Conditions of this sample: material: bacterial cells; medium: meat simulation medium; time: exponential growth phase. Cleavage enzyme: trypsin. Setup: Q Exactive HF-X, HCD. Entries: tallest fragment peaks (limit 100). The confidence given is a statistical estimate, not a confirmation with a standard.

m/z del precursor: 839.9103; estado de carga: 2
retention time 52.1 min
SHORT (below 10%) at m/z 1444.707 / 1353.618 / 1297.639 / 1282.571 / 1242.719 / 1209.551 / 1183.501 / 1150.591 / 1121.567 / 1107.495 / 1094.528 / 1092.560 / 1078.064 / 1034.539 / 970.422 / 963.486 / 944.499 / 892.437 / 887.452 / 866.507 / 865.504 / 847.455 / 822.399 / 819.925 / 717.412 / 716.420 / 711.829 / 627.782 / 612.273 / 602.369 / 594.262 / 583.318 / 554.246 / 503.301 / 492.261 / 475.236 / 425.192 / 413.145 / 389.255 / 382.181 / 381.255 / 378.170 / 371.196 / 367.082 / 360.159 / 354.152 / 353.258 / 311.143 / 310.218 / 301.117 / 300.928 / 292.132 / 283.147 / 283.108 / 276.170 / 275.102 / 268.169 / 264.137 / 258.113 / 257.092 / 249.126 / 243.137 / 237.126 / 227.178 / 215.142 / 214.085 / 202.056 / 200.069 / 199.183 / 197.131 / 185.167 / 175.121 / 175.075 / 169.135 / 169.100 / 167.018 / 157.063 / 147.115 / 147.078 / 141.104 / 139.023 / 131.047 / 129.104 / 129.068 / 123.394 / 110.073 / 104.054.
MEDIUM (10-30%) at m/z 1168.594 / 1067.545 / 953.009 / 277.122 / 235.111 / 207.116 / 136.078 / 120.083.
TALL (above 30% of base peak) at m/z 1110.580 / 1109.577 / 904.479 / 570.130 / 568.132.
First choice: AYFETYGMNVNITR
Conf.: 99%
Also possible: none close
Modifications: none
Formula: C75H111N19O23S
Error: +14.3 ppm
Share of listed intensity explained: 28%
Bond coverage: 12 of 13
Source protein: dTDP-glucose 4,6-dehydratase (rfbB, A0AAW9K6B7)
Neutral mass: 1677.806 Da
What each peak is:
mz,ion
104.054,imm(M)
120.083,imm(F)
136.078,imm(Y)
175.121,y1
207.116,a2
235.111,b2
276.170,y2
360.159,int(FET-18)
378.170,int(FET)
382.181,b3
389.255,y3
503.301,y4
594.262,b5-18
602.369,y5
612.273,b5
716.420,y6
847.455,y7
887.452,y8-17
904.479,y8
1067.545,y9
1150.591,y10-18
1168.594,y10
1297.639,y11
1444.707,y12